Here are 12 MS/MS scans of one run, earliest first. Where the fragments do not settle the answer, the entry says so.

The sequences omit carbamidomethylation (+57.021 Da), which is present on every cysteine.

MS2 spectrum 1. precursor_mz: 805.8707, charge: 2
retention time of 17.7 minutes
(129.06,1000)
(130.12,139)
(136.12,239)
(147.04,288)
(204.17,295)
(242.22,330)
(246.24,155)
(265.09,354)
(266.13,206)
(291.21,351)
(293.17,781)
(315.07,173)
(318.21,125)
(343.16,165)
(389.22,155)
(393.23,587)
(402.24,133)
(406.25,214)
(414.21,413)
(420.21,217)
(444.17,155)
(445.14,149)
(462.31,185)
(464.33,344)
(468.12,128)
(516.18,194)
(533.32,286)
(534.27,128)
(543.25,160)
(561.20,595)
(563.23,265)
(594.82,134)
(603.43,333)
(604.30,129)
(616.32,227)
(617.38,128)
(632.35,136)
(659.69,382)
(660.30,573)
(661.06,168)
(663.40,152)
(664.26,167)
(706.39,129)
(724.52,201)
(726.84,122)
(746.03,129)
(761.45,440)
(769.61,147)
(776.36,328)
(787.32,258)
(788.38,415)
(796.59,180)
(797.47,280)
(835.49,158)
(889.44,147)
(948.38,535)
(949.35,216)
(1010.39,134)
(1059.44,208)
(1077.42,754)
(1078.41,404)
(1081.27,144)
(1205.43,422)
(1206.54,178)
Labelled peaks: 147.04 is y1 +K | 204.17 is y2 +G | 291.21 is y3 +S | 420.21 is y4 +Q(+0.98) | 616.32 is y6 +PV | 776.36 is y7 +C | 948.38 is y9 +GD | 1077.42 is y10 +E | 1205.43 is y11 +K | 603.43 is y11^2+ | 660.30 is y12^2+ +I | 724.52 is y13^2+ +E | 293.17 is b2 +YE | 406.25 is b3 +I | 663.40 is b5 +KE | 835.49 is b7 +GD | 129.06 is y1-H2O | 402.24 is y4-H2O | 1059.44 is y10-H2O | 516.18 is b4-H2O | 265.09 is a2 | 949.35 is y9 13C | 1078.41 is y10 13C | 1206.54 is y11 13C
Leading candidate: YEIKEGDCPVQ(+0.98)SGK
Probability correct: 99%
Modified residues: deamidation on Q11 | Intensity explained: 49% | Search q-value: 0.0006 | Neutral mass: 1609.727 Da

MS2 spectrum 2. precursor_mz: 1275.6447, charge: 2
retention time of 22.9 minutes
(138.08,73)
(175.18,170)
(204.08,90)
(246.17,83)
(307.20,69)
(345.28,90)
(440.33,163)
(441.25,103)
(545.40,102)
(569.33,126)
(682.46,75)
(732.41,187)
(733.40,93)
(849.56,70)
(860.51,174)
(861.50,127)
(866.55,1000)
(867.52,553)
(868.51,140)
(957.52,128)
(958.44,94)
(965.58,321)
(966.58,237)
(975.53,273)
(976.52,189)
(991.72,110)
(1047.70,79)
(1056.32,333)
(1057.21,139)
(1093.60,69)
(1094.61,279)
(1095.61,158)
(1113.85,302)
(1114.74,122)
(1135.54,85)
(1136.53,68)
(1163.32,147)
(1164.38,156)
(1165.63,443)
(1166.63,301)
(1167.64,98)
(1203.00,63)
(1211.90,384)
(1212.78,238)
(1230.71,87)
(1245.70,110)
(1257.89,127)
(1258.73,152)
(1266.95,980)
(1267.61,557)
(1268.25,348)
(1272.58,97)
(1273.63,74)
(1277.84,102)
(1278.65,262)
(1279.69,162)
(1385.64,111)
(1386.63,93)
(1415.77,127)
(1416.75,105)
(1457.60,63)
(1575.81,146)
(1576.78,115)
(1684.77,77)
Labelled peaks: 175.18 is y1 +R | 246.17 is y2 +A | 345.28 is y3 +V | 545.40 is y5 +TV | 682.46 is y6 +H | 866.55 is y8 +PS | 965.58 is y9 +V | 1094.61 is y10 +Q(+0.98) | 1165.63 is y11 +A | 1278.65 is y12 +L | 1415.77 is y13 +H | 1575.81 is y14 +C | 991.72 is y17^2+ +YKD | 1056.32 is y18^2+ +E | 1113.85 is y19^2+ +D | 1163.32 is y20^2+ +V | 1211.90 is y21^2+ +P | 440.33 is b4 | 569.33 is b5 +E | 732.41 is b6 +Y | 860.51 is b7 +K | 975.53 is b8 +D | 1135.54 is b9 +C | 1272.58 is b10 +H | 1385.64 is b11 +L | 1684.77 is b14 +AQ(+0.98)V | 849.56 is y8-NH3 | 307.20 is b3-H2O | 957.52 is b8-H2O | 1266.95 is prec-H2O^2+ | 1267.61 is prec-NH3^2+ | 733.40 is b6 13C | 867.52 is y8 13C | 966.58 is y9 13C | 976.52 is b8 13C | 1095.61 is y10 13C | 1136.53 is b9 13C | 1166.63 is y11 13C | 1273.63 is b10 13C | 1279.69 is y12 13C | 1386.63 is b11 13C | 1416.75 is y13 13C | 1576.78 is y14 13C
Leading candidate: KPVDEYKDCHLAQ(+0.98)VPSHTVVAR
Probability correct: 90%
Modified residues: deamidation on Q13 | Intensity explained: 79% | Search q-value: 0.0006 | Neutral mass: 2549.275 Da

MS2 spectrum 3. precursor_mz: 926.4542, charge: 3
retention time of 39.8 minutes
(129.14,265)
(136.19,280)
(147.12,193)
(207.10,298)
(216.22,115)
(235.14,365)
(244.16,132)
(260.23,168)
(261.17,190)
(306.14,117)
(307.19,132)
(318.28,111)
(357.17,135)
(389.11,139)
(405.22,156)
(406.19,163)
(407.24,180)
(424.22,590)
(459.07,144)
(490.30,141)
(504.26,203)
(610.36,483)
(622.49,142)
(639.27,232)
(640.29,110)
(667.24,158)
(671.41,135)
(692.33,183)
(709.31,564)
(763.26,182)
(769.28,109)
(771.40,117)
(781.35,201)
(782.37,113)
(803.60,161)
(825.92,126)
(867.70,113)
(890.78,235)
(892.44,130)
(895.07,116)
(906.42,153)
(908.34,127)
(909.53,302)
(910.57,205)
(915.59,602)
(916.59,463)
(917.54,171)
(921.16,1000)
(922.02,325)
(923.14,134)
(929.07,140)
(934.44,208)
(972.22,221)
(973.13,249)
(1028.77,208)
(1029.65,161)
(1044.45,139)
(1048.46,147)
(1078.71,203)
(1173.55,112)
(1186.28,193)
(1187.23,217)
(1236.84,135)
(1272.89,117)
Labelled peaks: 147.12 is y1 +K | 307.19 is y2 +C | 406.19 is y3 +V | 771.40 is y6 +EHV | 1044.45 is y9 +GTD | 1173.55 is y10 +Q(+0.98) | 915.59 is y16^2+ | 1078.71 is y19^2+ +VLL | 1186.28 is y21^2+ +SQ | 1236.84 is y22^2+ +T | 235.14 is b2 +YA | 306.14 is b3 +A | 407.24 is b4 +T | 129.14 is y1-H2O | 207.10 is a2 | 389.11 is b4-H2O or y3-NH3 | 867.70 is b16^2+ or y15^2+
Leading candidate: YAATSQVLLPSKDVMQ(+0.98)GTDEHVVCK
Probability correct: 95%
Modified residues: deamidation on Q16 | Intensity explained: 25% | Neutral mass: 2776.341 Da

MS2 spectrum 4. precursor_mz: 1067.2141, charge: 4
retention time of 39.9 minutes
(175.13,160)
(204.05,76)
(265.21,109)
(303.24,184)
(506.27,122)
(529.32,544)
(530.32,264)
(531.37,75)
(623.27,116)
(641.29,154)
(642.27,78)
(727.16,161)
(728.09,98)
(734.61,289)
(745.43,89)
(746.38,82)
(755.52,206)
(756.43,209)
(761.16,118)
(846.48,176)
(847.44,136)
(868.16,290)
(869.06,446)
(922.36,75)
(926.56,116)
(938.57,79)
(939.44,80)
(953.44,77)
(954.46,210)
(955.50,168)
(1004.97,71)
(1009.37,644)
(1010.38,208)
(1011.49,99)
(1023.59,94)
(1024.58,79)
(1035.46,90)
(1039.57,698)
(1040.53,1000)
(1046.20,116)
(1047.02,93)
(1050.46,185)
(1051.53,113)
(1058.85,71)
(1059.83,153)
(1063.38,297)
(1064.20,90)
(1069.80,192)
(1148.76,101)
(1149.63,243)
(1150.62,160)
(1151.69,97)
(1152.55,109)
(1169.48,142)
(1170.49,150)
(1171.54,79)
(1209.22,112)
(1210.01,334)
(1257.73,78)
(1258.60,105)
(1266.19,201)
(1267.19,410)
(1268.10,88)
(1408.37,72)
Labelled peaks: 175.13 is y1 +R | 303.24 is y2 +K | 529.32 is y4 +PE | 265.21 is y4^2+ | 745.43 is y6 +TD | 846.48 is y7 +T | 1009.37 is y8 +Y | 1169.48 is y9 +C | 755.52 is y12^2+ +GPW | 868.16 is y14^2+ +PQ | 869.06 is y21^3+ | 1004.97 is y24^3+ +ENY | 641.29 is b6 | 954.46 is b9 +PSE | 506.27 is b10^2+ +G | 1266.19 is b22^2+ | 938.57 is b25^3+ +PQG | 1152.55 is y9-NH3 | 623.27 is b6-H2O | 642.27 is b6 13C | 1010.38 is y8 13C
Leading candidate: FSPATHPSEGLEENYCRNPDNDPQGPWCYTTDPEKR selected as M+1
Probability correct: 60%
Runners-up: FSPATHPSEGLEENYCRNPDNDPQ(+0.98)GPWCYTTDPEKR (prob. 10%); FSPATHPSEGLEENYCRNPDN(+0.98)DPQGPWCYTTDPEKR (prob. 5%)
Neutral mass: 4264.827 Da (M+1 peak)

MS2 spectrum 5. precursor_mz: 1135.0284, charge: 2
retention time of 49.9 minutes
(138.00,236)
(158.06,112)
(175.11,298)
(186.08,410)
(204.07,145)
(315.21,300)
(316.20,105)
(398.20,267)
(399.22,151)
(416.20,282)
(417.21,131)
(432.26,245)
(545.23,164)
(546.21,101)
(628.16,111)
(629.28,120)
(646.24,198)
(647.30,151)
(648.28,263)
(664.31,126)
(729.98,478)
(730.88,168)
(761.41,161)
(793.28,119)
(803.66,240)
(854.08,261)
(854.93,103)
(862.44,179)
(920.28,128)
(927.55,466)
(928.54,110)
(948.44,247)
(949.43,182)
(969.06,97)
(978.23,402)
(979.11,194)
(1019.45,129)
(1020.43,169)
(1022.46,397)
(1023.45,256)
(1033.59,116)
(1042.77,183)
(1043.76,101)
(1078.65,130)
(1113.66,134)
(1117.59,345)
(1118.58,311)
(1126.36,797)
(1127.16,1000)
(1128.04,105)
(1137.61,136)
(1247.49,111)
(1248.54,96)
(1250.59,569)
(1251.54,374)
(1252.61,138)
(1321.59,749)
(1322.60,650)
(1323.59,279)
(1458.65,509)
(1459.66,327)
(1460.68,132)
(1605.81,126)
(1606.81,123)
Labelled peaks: 175.11 is y1 +R | 432.26 is y3 +KE | 648.28 is y5 +SE | 761.41 is y6 +L | 862.44 is y7 +T | 1022.46 is y8 +C | 1250.59 is y10 +DI | 1321.59 is y11 +A | 1458.65 is y12 +H | 729.98 is y12^2+ | 1605.81 is y13 +F | 803.66 is y13^2+ | 854.08 is y14^2+ +T | 927.55 is y15^2+ +F | 978.23 is y16^2+ +T | 1042.77 is y17^2+ +E | 186.08 is b2 +NA | 315.21 is b3 +E | 416.20 is b4 +T | 664.31 is b6 +FT | 948.44 is b8 +FH | 1019.45 is b9 +A | 1247.49 is b11 +DI | 969.06 is y16-H2O^2+ | 1033.59 is y17-H2O^2+ | 398.20 is b4-H2O | 545.23 is b5-H2O | 646.24 is b6-H2O | 793.28 is b7-H2O | 158.06 is a2 or y1-NH3 | 1126.36 is prec-H2O^2+ | 949.43 is b8 13C | 1023.45 is y8 13C | 1248.54 is b11 13C | 1251.54 is y10 13C | 1322.60 is y11 13C | 1459.66 is y12 13C | 1606.81 is y13 13C
Leading candidate: NAETFTFHADICTLSEKER
Probability correct: 98%
Modified residues: only the fixed ones | Intensity explained: 69% | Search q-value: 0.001 | Neutral mass: 2268.042 Da

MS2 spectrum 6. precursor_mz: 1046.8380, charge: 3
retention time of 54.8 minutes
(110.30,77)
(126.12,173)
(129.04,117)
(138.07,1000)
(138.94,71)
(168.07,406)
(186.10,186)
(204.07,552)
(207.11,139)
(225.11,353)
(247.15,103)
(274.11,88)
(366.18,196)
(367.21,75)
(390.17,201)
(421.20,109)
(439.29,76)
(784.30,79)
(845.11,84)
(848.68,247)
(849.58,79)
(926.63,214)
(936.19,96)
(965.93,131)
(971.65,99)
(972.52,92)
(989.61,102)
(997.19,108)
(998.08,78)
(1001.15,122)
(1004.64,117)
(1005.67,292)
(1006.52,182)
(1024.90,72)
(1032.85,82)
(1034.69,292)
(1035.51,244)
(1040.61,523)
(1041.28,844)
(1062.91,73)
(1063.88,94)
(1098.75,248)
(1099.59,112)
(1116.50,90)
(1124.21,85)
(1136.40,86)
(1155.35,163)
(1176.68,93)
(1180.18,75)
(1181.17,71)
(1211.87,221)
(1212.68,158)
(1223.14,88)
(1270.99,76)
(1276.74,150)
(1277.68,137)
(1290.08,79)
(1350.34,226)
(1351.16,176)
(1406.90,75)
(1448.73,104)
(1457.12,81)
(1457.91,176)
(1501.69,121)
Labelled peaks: 390.17 is y3 +NTR | 1004.64 is y8 | 1062.91 is y17^2+ | 1098.75 is y18^2+ +A | 1155.35 is y19^2+ +L | 1276.74 is y21^2+ +EN | 1350.34 is y22^2+ +F | 1406.90 is y23^2+ +I | 1457.12 is y24^2+ +T | 1001.15 is y25^3+ +S | 225.11 is b2 +HS | 439.29 is b4 +TI | 1124.21 is b19^2+ | 1116.50 is y9-NH3 | 997.19 is y16-H2O^2+ | 207.11 is b2-H2O | 421.20 is b4-H2O | 1040.61 is prec-H2O^3+
Leading candidate: HSTIFENLANKADRDQ(+0.98)YELLCLDNTR selected as M+1
Probability correct: 80%
Runners-up: HSTIFEN(+0.98)LANKADRDQYELLCLDNTR selected as M+1 (prob. 10%)
Neutral mass: 3137.492 Da (M+1 peak)

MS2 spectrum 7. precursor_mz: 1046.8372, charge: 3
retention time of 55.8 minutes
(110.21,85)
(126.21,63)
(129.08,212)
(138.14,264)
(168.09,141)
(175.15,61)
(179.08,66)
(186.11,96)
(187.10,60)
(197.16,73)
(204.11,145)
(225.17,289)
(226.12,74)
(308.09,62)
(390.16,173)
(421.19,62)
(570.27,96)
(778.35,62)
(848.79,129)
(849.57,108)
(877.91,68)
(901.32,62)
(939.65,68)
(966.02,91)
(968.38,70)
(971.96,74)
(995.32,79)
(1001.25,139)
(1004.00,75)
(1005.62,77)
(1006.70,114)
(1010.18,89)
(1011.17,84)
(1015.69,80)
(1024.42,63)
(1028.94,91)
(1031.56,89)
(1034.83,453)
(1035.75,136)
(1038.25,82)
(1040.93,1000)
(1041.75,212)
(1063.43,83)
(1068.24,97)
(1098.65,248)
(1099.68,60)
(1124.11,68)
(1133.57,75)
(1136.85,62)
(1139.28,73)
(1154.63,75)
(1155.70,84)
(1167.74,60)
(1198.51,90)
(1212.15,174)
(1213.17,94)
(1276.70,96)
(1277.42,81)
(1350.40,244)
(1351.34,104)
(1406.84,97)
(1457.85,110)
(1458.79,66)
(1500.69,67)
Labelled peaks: 175.15 is y1 +R | 390.16 is y3 +NT | 778.35 is y6 +CLD | 1133.57 is y9 +ELL | 1063.43 is y17^2+ | 1098.65 is y18^2+ +A | 1212.15 is y20^2+ +NL | 1276.70 is y21^2+ +E | 1350.40 is y22^2+ +F | 1406.84 is y23^2+ +I | 971.96 is y24^3+ +T | 1500.69 is y25^2+ +S | 1001.25 is y25^3+ | 225.17 is b2 +HS | 1124.11 is b19^2+ | 308.09 is b3-H2O | 421.19 is b4-H2O | 197.16 is a2 | 1040.93 is prec-H2O^3+ | 110.21 is H immonium
Leading candidate: HSTIFENLANKADRDQ(+0.98)YELLCLDNTR selected as M+1
Probability correct: 90%
Modified residues: deamidation on Q16 | Intensity explained: 41% | Neutral mass: 3137.490 Da (M+1 peak)

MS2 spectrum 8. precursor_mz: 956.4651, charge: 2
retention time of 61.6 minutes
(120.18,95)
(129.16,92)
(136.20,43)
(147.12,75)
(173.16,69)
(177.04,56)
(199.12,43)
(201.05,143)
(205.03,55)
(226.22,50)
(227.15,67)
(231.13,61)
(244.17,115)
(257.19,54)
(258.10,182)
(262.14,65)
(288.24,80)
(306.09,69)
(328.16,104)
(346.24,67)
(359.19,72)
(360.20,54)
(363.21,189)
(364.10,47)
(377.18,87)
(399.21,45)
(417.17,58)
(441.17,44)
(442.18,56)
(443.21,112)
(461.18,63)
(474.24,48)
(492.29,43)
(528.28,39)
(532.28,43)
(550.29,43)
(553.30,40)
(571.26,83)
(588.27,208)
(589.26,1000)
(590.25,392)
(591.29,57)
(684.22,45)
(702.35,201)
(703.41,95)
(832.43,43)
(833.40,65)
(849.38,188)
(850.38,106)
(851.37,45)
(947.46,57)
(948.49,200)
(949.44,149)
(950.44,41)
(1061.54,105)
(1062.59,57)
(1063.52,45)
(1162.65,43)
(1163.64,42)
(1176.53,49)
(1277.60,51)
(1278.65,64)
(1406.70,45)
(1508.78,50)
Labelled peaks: 147.12 is y1 +K | 262.14 is y2 +D | 363.21 is y3 +T | 492.29 is y4 +Q(+0.98) | 589.26 is y5 +P | 702.35 is y6 +L | 849.38 is y7 +F | 948.49 is y8 +V | 1061.54 is y9 +I | 1162.65 is y10 +T | 1277.60 is y11 +D | 1406.70 is y12 +E | 201.05 is b2 +AQ(+0.98) | 258.10 is b3 +G | 851.37 is b8 | 1063.52 is b10 +IV | 129.16 is y1-H2O | 244.17 is y2-H2O | 346.24 is y3-NH3 | 474.24 is y4-H2O | 571.26 is y5-H2O | 832.43 is y7-NH3 | 833.40 is b8-H2O | 173.16 is a2 | 377.18 is a4 | 120.18 is F immonium | 364.10 is y3 13C | 590.25 is y5 13C | 703.41 is y6 13C | 850.38 is y7 13C | 949.44 is y8 13C | 1062.59 is y9 13C
Leading candidate: AQ(+0.98)GFTEDTIVFLPQ(+0.98)TDK
Probability correct: 98%
Modified residues: deamidation on Q2 and deamidation on Q14 | Intensity explained: 68% | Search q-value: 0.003 | Neutral mass: 1910.916 Da

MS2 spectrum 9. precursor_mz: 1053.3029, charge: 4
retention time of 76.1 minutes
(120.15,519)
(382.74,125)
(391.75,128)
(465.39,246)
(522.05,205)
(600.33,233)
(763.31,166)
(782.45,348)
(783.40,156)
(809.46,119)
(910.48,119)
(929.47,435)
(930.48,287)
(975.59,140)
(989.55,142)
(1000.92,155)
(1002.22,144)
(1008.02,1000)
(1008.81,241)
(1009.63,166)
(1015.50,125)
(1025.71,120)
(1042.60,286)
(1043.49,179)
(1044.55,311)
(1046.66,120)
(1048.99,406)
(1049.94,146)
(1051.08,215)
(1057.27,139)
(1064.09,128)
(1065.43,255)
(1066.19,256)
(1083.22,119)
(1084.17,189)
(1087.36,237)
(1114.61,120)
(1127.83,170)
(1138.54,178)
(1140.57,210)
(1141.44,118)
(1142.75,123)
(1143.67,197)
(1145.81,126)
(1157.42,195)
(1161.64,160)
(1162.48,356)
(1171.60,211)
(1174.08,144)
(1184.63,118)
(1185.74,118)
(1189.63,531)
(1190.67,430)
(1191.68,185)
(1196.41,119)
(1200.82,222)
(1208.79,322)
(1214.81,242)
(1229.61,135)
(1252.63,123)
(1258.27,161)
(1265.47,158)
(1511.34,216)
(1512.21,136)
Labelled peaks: 600.33 is y5 | 763.31 is y6 +Y | 910.48 is y7 +F | 1138.54 is y9 +NN | 1127.83 is y20^2+ | 782.45 is b8 | 391.75 is b8^2+ | 929.47 is b9 +F | 465.39 is b9^2+ | 1042.60 is b10 +I | 522.05 is b10^2+ | 1189.63 is b11 +F | 1114.61 is b21^2+ | 1200.82 is b23^2+ +TA | 1171.60 is b11-H2O | 1161.64 is a11 | 120.15 is F immonium | 783.40 is b8 13C | 930.48 is b9 13C | 1043.49 is b10 13C | 1190.67 is b11 13C
Leading candidate: RTVAAPSVFIFPPSDEQLKSGTASVVCLLNNFYPREAK selected as M+1
Probability correct: 35%
Runners-up: RTVAAPSVFIFPPSDEQLKSGTASVVCLLNN(+0.98)FYPREAK (prob. 30%); RTVAAPSVFIFPPSDEQLKSGTASVVCLLN(+0.98)NFYPREAK (prob. 10%)
Neutral mass: 4209.182 Da (M+1 peak)

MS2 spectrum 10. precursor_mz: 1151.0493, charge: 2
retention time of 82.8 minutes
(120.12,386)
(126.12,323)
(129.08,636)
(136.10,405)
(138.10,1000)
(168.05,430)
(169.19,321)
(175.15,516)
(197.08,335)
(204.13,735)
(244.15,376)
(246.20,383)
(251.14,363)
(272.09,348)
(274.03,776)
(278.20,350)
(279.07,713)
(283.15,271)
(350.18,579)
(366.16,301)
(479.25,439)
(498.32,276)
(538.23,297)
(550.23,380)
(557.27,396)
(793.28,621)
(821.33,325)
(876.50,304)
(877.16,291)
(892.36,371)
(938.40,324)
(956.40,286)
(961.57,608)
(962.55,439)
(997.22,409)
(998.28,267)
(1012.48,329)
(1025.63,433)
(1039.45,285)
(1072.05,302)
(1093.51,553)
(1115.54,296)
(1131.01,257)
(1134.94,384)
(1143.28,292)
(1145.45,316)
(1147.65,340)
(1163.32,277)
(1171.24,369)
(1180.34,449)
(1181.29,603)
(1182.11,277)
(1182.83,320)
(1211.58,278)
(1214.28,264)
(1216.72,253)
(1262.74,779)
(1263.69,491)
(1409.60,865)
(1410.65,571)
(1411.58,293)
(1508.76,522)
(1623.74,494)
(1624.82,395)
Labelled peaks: 175.15 is y1 +R | 246.20 is y2 +A | 538.23 is y4 +EY | 961.57 is y7 +FLY | 1262.74 is y10 +LGM | 1409.60 is y11 +F | 1508.76 is y12 +V | 1623.74 is y13 +D | 876.50 is y14^2+ +K | 1093.51 is y18^2+ | 279.07 is b2 +N(+0.98)Y | 350.18 is b3 +A | 479.25 is b4 +E | 550.23 is b5 +A | 793.28 is b7 +KD | 892.36 is b8 +V | 1039.45 is b9 +F | 251.14 is a2 | 120.12 is F immonium | 136.10 is Y immonium | 962.55 is y7 13C | 1263.69 is y10 13C | 1410.65 is y11 13C | 1624.82 is y13 13C
Leading candidate: N(+0.98)YAEAKDVFLGMFLYEYAR
Probability correct: 98%
Modified residues: deamidation on N1 | Intensity explained: 44% | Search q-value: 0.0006 | Neutral mass: 2300.084 Da

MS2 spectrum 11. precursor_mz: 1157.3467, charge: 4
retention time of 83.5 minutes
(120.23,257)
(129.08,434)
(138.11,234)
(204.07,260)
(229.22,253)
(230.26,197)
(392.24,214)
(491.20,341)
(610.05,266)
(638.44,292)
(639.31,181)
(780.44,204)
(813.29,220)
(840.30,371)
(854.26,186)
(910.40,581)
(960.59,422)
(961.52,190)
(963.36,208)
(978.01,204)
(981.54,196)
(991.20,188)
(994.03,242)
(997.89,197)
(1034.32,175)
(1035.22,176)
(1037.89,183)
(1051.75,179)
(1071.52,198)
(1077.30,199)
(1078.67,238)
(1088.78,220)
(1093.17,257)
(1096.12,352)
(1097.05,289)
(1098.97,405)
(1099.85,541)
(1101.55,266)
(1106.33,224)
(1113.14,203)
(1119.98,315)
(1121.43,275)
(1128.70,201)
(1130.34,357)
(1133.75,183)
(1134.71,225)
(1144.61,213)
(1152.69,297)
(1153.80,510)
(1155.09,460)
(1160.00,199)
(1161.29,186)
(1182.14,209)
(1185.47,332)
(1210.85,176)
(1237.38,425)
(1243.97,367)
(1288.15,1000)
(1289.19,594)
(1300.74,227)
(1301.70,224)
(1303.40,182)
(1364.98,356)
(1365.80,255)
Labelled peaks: 813.29 is y7 | 960.59 is y8 +F | 1088.78 is y9 +K | 840.30 is y14^2+ | 1300.74 is y21^2+ | 1364.98 is y22^2+ +K | 910.40 is y22^3+ | 1288.15 is y32^3+ | 491.20 is b4 | 638.44 is b5 +F | 1078.67 is b18^2+ | 229.22 is b2-H2O | 1098.97 is y27^3+ or y18^2+ | 120.23 is F immonium | 961.52 is y8 13C
Leading candidate: VFDEFKPLVEEPQNLIKQ(+0.98)NCELFEQLGEYKFQNALLVR
Probability correct: 35%
Runners-up: VFDEFKPLVEEPQ(+0.98)NLIKQNCELFEQLGEYKFQNALLVR (prob. 15%); VFDEFKPLVEEPQNLIKQN(+0.98)CELFEQLGEYKFQNALLVR (prob. 15%); VFDEFKPLVEEPQNLIKQNCELFEQLGEYKFQNALLVR selected as M+1 (prob. 10%)
Neutral mass: 4625.358 Da

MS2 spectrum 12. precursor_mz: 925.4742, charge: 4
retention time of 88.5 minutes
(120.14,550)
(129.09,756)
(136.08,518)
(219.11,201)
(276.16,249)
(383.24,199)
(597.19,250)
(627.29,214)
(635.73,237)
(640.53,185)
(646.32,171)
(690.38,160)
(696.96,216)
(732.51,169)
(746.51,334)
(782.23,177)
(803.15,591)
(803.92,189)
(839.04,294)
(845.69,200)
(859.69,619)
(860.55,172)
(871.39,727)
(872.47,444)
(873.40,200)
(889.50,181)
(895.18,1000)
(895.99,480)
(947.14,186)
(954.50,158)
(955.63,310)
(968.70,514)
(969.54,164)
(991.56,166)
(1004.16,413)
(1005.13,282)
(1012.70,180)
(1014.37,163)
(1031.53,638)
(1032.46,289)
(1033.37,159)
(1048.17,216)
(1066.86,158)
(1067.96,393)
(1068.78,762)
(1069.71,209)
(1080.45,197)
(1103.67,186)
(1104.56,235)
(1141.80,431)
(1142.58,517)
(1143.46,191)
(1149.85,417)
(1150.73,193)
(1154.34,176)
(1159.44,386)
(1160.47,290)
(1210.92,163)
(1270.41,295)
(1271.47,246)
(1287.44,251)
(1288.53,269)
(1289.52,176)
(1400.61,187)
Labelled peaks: 383.24 is y3 +HVK | 627.29 is y5 +ED | 871.39 is y7 +PF | 1031.53 is y8 +C | 1159.44 is y9 +Q | 1287.44 is y10 +Q | 1400.61 is y11 +L | 955.63 is y15^2+ | 1141.80 is y29^3+ | 276.16 is b2 +FK | 690.38 is b6 | 1080.45 is b9 +ENF | 640.53 is b11^2+ +KA | 696.96 is b12^2+ +L | 746.51 is b13^2+ +V | 803.15 is b14^2+ +L | 859.69 is b15^2+ +I | 895.18 is b16^2+ +A | 597.19 is b16^3+ | 968.70 is b17^2+ +F | 646.32 is b17^3+ | 1004.16 is b18^2+ +A | 1067.96 is b19^2+ +Q | 1149.85 is b20^2+ +Y | 1270.41 is b22^2+ +LQ | 129.09 is y1-H2O | 1014.37 is y8-NH3 | 120.14 is F immonium | 136.08 is Y immonium | 872.47 is y7 13C | 1032.46 is y8 13C | 1160.47 is y9 13C
Leading candidate: FKDLGEENFKALVLIAFAQYLQQCPFEDHVK selected as M+1
Probability correct: 70%
Runners-up: FKDLGEENFKALVLIAFAQ(+0.98)YLQQCPFEDHVK (prob. 10%); FKDLGEENFKALVLIAFAQYLQQ(+0.98)CPFEDHVK (prob. 5%)
Neutral mass: 3697.868 Da (M+1 peak)

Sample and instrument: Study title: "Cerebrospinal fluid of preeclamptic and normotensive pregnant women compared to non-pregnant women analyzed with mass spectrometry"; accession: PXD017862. The sample was obtained from Homo sapiens. Recorded for this sample: material: cerebrospinal fluid; clinical group: non-pregnant. enzyme=trypsin. The spectra come from Orbitrap Fusion Lumos, and fragmentation was by HCD. Fragment m/z values are accurate only to about 0.5.